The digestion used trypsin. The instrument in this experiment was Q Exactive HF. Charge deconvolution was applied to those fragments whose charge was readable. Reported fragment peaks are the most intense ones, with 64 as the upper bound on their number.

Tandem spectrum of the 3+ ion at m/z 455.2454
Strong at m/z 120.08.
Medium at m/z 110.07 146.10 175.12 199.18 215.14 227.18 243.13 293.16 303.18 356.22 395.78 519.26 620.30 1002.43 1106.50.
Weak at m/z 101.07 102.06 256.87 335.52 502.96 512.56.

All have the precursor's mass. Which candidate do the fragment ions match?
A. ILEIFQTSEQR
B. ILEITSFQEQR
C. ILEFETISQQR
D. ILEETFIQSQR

A - ILEIFQTSEQR.

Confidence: high, 99%
Peak labels: 101.07 Imm-Q | 102.06 Imm-E | 120.08 Imm-F | 175.12 y1 | 199.18 a2 | 215.14 internal-LE-CO | 227.18 b2 | 243.13 internal-LE | 303.18 y2 | 356.22 b3 | 519.26 y4 | 620.30 y5